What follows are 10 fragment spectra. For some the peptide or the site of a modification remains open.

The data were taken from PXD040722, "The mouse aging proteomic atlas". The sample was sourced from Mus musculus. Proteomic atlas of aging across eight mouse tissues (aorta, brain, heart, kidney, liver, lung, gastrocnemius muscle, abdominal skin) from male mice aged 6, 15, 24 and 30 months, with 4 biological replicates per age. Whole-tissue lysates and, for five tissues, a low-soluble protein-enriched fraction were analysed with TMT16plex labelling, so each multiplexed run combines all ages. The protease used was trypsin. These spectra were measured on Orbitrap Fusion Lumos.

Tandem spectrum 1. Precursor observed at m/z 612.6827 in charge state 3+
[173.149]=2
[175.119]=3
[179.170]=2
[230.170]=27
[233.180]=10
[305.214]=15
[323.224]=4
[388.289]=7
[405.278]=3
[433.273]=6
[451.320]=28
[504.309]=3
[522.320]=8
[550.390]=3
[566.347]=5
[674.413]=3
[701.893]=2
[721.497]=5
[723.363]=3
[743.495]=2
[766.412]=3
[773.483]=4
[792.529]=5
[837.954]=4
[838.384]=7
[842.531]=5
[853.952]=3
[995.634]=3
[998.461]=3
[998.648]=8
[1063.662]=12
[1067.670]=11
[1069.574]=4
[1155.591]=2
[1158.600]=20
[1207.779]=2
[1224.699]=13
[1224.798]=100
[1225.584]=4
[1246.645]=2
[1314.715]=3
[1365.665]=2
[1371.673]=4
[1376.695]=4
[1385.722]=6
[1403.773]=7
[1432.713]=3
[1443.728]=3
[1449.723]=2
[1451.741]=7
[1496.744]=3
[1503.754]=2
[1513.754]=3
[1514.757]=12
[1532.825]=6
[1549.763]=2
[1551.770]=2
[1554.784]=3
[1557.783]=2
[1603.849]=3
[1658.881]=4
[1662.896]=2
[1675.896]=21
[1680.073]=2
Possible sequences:
* (+304.21)-EAW(+31.99)DK(+304.21)DK(+304.21) (prob. 40%)
* something else (prob. 60%)
Explained peaks: 305.214 (intact tag), 451.320 (y1), 566.347 (y2), 701.893 (y6(2+)), 723.363 (b3), 838.384 (b4), 998.648 (y3), 1314.715 (y5-NH3), 1385.722 (b6)

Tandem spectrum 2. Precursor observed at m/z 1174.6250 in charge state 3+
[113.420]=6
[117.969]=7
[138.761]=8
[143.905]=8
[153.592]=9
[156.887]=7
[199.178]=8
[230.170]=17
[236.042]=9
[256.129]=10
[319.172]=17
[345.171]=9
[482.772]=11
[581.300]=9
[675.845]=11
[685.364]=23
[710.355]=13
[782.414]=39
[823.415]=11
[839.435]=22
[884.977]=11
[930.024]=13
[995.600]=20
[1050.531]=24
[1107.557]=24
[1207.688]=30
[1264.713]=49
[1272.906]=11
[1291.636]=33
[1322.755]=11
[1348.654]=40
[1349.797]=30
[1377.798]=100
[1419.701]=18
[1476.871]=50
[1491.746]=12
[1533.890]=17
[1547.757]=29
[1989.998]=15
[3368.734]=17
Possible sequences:
* (+304.21)-GP(+15.99)K(+304.21)GENGIVGPTGSVGAAGPSGPNGPP(+15.99)GPVGSR (prob. 35%)
* something else (prob. 65%)
Explained peaks: 256.129 (int(GPT)), 319.172 (y3), 685.364 (y7), 710.355 (y16(2+)), 782.414 (y8), 839.435 (y9), 1050.531 (y11), 1107.557 (y12), 1207.688 (b6), 1264.713 (b7), 1291.636 (y14), 1348.654 (y15), 1349.797 (a8), 1377.798 (b8), 1419.701 (y16), 1476.871 (b9), 1533.890 (b10), 1547.757 (y18)

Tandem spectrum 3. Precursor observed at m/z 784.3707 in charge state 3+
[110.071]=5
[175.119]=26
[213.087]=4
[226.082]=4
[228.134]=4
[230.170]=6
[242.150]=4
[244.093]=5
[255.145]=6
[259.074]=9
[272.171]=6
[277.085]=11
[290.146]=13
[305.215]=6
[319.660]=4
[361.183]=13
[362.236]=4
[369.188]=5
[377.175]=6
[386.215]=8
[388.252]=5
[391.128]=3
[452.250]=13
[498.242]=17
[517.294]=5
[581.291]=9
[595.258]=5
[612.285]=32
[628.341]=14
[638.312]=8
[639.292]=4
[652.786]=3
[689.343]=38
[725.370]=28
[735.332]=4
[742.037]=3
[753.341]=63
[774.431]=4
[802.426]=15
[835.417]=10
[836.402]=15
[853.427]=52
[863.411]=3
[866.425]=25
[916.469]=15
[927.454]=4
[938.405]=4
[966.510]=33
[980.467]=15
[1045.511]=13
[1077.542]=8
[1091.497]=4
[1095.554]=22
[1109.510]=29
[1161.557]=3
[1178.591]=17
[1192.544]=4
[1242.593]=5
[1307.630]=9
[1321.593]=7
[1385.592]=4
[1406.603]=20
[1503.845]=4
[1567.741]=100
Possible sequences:
* (+304.21)-M(+15.99)EGDLNEMEIQLNHSN(+0.98)R (prob. 90%)
* (+304.21)-M(+15.99)EGDLNEMEIQLN(+0.98)HSNR (prob. 5%)
PTMs: a TMTpro tag on the N-terminus, oxidation on M1 and deamidation on N16; Calculated monoisotopic mass: 2350.0854 Da
Explained peaks (first sequence): 110.071 (immonium H), 175.119 (y1), 290.146 (y2), 305.215 (intact tag), 377.175 (y3), 452.250 (b1), 517.294 (b2-CH4SO), 581.291 (b2), 638.312 (b3), 689.343 (b4-CH4SO), 735.332 (b4-H2O), 753.341 (b4), 802.426 (b5-CH4SO), 866.425 (b5), 916.469 (b6-CH4SO), 980.467 (b6), 1045.511 (b7-CH4SO), 1091.497 (b7-H2O), 1109.510 (b7), 1242.593 (y10)

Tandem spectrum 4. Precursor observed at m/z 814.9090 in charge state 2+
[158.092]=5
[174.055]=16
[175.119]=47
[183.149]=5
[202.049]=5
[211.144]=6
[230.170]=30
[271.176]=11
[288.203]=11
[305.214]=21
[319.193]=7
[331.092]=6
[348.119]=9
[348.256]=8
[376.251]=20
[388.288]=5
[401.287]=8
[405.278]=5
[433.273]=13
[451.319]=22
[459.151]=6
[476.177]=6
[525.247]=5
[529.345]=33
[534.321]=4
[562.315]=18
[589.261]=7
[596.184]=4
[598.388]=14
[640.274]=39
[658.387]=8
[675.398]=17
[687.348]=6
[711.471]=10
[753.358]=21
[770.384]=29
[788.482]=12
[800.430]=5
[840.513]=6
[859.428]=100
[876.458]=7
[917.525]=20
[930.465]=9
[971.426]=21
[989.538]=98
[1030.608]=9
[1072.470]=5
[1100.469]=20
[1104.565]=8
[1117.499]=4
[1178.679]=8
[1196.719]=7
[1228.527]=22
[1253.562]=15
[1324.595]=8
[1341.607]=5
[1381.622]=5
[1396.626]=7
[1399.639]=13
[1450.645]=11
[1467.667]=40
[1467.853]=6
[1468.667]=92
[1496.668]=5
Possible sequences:
* [+304.2071]-AC[+45.9877]DLW[+31.9898]EQILR (prob. 40%)
* something else (prob. 60%)
Explained peaks: 158.092 (y1-NH3), 175.119 (y1), 271.176 (y2-NH3), 288.203 (y2), 305.214 (intact tag), 348.119 (int(W[+31.9898]E)), 348.256 (a1), 376.251 (b1), 401.287 (y3), 476.177 (int(W[+31.9898]EQ)), 525.247 (b2), 529.345 (y4), 589.261 (int(LW[+31.9898]EQ)), 596.184 (int(C[+45.9877]DLW[+31.9898])), 640.274 (b3), 658.387 (y5), 753.358 (b4), 859.428 (y6-NH3), 876.458 (y6), 971.426 (b5), 989.538 (y7), 1072.470 (a6), 1100.469 (b6), 1104.565 (y8), 1228.527 (b7), 1253.562 (y9), 1324.595 (b8-NH3), 1341.607 (b8)

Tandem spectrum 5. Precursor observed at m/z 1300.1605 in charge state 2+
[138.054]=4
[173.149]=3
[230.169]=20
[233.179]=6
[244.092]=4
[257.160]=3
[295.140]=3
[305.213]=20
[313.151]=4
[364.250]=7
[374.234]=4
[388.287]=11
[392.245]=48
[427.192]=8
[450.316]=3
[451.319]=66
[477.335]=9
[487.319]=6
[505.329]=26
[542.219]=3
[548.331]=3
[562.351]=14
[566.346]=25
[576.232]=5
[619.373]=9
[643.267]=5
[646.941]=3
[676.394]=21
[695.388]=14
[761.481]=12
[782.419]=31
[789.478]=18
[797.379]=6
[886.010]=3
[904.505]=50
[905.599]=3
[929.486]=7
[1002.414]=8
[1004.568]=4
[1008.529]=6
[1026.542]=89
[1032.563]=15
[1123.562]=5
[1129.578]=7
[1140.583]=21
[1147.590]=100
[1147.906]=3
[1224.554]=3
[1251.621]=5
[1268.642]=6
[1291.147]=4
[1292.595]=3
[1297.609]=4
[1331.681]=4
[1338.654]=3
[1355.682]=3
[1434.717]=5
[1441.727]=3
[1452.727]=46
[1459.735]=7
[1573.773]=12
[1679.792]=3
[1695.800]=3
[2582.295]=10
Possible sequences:
* (+304.21)-SIGGGIDQDPSQNPFSEDK(+304.21) (prob. 99%)
PTMs: a TMTpro tag on the N-terminus and a TMTpro tag on K19; Calculated monoisotopic mass: 2598.3059 Da; Taxon: Mus musculus; Specificity: one end was not made by the enzyme
Explained peaks: 244.092 (int(DQ)), 295.140 (int(PSQ-H2O)), 305.213 (intact tag), 313.151 (int(PSQ)), 364.250 (a1), 392.245 (b1), 427.192 (int(PSQN)), 451.319 (y1), 477.335 (a2), 487.319 (b2-H2O), 505.329 (b2), 548.331 (y2-H2O), 562.351 (b3), 566.346 (y2), 576.232 (int(PFSED)), 619.373 (b4), 676.394 (b5), 695.388 (y3), 761.481 (a6), 782.419 (y4), 789.478 (b6), 904.505 (b7), 929.486 (y5), 1004.568 (a8), 1008.529 (y6-H2O), 1026.542 (y6), 1032.563 (b8), 1123.562 (y7-NH3), 1129.578 (b9-H2O), 1140.583 (y7), 1147.590 (b9), 1251.621 (y8-NH3), 1268.642 (y8), 1291.147 (precursor-H2O(2+)), 1331.681 (b11), 1338.654 (y9-NH3), 1355.682 (y9), 1434.717 (y10-H2O), 1441.727 (b12-H2O), 1452.727 (y10), 1459.735 (b12), 1573.773 (b13), 1695.800 (y12)

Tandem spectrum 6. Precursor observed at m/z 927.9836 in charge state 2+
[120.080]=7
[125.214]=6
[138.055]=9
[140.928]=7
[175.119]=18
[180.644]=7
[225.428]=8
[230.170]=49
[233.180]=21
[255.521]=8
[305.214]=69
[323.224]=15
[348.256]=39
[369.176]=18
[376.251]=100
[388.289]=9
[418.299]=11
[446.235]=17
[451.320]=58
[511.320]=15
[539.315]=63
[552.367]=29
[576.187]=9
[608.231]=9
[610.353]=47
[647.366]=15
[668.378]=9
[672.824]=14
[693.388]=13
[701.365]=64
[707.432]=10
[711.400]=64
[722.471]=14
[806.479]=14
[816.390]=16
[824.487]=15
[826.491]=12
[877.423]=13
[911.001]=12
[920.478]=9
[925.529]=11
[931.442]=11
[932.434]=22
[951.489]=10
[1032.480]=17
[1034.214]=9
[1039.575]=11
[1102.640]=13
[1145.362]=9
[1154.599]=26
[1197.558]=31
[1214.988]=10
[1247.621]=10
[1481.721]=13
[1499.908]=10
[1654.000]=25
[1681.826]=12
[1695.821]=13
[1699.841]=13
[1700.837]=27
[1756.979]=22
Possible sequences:
* [+304.2071]-AYATITNN[+0.9840]C[+45.9877]TK[+304.2071] (prob. 90%)
Taxon: Mus musculus
Explained peaks: 305.214 (intact tag), 348.256 (a1), 376.251 (b1), 451.320 (y1), 511.320 (a2), 539.315 (b2), 552.367 (y2), 610.353 (b3), 693.388 (b4-H2O), 701.365 (y3), 711.400 (b4), 806.479 (b5-H2O), 816.390 (y4), 824.487 (b5), 925.529 (b6), 1039.575 (b7), 1154.599 (b8)

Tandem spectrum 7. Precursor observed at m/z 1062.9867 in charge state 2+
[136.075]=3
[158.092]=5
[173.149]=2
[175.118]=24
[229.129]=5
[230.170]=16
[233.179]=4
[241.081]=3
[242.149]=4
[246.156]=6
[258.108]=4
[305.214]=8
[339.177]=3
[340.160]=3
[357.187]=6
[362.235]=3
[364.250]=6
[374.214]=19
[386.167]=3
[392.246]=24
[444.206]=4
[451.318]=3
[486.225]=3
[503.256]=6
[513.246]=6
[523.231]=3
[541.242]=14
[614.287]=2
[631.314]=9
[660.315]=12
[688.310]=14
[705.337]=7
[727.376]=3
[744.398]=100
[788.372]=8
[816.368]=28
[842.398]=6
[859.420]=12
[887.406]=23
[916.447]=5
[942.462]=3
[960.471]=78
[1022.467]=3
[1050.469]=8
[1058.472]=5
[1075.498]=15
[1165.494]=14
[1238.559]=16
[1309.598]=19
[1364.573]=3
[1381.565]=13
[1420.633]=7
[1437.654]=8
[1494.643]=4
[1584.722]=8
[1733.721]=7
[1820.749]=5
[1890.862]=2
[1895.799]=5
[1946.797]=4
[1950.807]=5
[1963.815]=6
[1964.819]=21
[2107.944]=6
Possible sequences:
* [+304.2071]-SC[+45.9877]FQAYDTDLQEQAR (prob. 90%)
Taxon: Mus musculus
Explained peaks: 136.075 (immonium Y), 158.092 (y1-NH3), 175.118 (y1), 229.129 (y2-NH3), 242.149 (int(LQ)), 246.156 (y2), 258.108 (int(QE)), 305.214 (intact tag), 357.187 (y3-NH3), 364.250 (a1), 374.214 (y3), 386.167 (int(QEQ)), 392.246 (b1), 486.225 (y4-NH3), 503.256 (y4), 513.246 (a2), 523.231 (b2-H2O), 541.242 (b2), 614.287 (y5-NH3), 631.314 (y5), 660.315 (a3), 688.310 (b3), 727.376 (y6-NH3), 744.398 (y6), 788.372 (a4), 816.368 (b4), 842.398 (y7-NH3), 859.420 (y7), 887.406 (b5), 942.462 (y8-H2O), 960.471 (y8), 1022.467 (a6), 1050.469 (b6), 1058.472 (y9-NH3), 1075.498 (y9), 1165.494 (b7), 1238.559 (y10), 1309.598 (y11), 1381.565 (b9), 1420.633 (y12-NH3), 1437.654 (y12), 1494.643 (b10), 1584.722 (y13), 1733.721 (y14)

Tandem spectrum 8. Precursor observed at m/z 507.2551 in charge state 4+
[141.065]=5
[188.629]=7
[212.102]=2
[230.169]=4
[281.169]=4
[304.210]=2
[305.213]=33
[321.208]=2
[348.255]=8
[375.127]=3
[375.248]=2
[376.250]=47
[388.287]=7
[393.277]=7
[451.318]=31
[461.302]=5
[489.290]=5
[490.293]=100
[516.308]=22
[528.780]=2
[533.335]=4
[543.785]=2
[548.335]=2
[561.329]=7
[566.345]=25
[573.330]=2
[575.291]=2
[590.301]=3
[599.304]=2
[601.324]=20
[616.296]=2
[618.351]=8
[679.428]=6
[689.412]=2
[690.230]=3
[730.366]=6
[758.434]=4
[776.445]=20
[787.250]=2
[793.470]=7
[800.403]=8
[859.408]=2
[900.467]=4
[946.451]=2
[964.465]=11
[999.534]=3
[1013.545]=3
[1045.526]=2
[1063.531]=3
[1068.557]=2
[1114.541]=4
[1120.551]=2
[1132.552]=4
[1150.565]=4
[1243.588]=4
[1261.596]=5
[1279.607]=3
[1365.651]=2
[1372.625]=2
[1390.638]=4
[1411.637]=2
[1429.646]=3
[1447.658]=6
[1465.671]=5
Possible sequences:
* (+304.21)-ANAGEESVM(+15.99)NLDK(+304.21) with an aluminium ion in place of three protons (+23.958 Da) (unlocalised) (prob. 90%)
Taxon: Mus musculus
Explained peaks: 305.213 (intact tag), 348.255 (a1), 376.250 (b1), 451.318 (y1), 490.293 (b2), 533.335 (a3), 561.329 (b3), 590.301 (y2), 601.324 (b4-NH3), 618.351 (b4), 730.366 (b5-NH3), 800.403 (y4-NH3), 859.408 (b6-NH3), 900.467 (y5-CH4SO), 964.465 (y5), 999.534 (y6-CH4SO), 1063.531 (y6), 1132.552 (y7-H2O), 1150.565 (y7), 1261.596 (y8-H2O), 1279.607 (y8), 1390.638 (y9-H2O), 1447.658 (y10-H2O), 1465.671 (y10)

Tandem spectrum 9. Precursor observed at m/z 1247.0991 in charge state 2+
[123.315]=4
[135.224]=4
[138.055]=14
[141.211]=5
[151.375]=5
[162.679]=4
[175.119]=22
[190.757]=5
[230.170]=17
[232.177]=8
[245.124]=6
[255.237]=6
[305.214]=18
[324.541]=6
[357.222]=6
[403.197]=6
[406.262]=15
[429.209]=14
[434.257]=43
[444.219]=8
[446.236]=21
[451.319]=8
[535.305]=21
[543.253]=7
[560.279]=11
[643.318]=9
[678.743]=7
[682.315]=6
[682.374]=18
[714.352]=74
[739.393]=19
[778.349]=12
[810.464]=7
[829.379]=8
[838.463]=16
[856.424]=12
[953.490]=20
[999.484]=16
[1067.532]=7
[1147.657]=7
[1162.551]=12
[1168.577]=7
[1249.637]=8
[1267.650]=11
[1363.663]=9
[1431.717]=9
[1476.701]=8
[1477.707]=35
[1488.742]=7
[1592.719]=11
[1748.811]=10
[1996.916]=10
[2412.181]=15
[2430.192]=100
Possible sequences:
* (+304.21)-ETFGVN(+0.98)NTVYGIDAM(+15.99)NPSSR (prob. 95%)
PTMs: a TMTpro tag on the N-terminus, deamidation on N6 and oxidation on M15; Calculated monoisotopic mass: 2492.1814 Da
Explained peaks: 175.119 (y1), 245.124 (y2-NH3), 305.214 (intact tag), 406.262 (a1), 429.209 (y4-NH3), 434.257 (b1), 446.236 (y4), 535.305 (b2), 543.253 (y5-NH3), 560.279 (y5), 643.318 (y6-CH4SO), 682.374 (b3), 714.352 (y7-CH4SO), 739.393 (b4), 778.349 (y7), 810.464 (a5), 829.379 (y8-CH4SO), 838.463 (b5), 953.490 (b6), 999.484 (y10-CH4SO), 1067.532 (b7), 1162.551 (y11-CH4SO), 1168.577 (b8), 1249.637 (b9-H2O), 1267.650 (b9), 1476.701 (y14-CH4SO)

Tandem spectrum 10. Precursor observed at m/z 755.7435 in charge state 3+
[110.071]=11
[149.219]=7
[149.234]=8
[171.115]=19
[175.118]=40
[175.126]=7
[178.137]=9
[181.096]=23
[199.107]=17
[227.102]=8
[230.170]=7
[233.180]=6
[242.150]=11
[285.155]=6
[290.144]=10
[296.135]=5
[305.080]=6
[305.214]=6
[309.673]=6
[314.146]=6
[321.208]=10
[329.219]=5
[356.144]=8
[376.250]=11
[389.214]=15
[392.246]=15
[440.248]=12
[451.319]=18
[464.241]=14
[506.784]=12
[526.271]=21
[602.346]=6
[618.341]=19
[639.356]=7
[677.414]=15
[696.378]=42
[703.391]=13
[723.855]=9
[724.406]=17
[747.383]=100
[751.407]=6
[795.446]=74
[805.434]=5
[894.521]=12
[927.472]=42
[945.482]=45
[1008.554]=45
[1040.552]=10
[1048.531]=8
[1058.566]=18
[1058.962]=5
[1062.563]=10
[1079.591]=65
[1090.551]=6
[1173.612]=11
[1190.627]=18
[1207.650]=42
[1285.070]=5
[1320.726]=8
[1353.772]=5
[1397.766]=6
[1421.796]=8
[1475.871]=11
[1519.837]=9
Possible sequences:
* (+304.21)-AP(+15.99)EEPTIQANVVGIHVDR (prob. 65%)
* something else (prob. 35%)
Explained peaks: 110.071 (immonium H), 175.118 (y1), 181.096 (int(PT-H2O)), 199.107 (int(PT)), 227.102 (int(EP)), 242.150 (int(IQ)), 285.155 (int(ANV)), 290.144 (y2), 305.214 (intact tag), 314.146 (int(QAN)), 356.144 (int(EEP)), 376.250 (b1), 389.214 (y3), 440.248 (int(PTIQ)), 526.271 (y4), 618.341 (b3), 639.356 (y5), 696.378 (y6), 747.383 (b4), 751.407 (y14-NH3(2+)), 795.446 (y7), 894.521 (y8), 927.472 (b6-H2O), 945.482 (b6), 1008.554 (y9), 1040.552 (b7-H2O), 1058.566 (b7), 1062.563 (y10-NH3), 1079.591 (y10), 1190.627 (y11-NH3), 1207.650 (y11), 1320.726 (y12)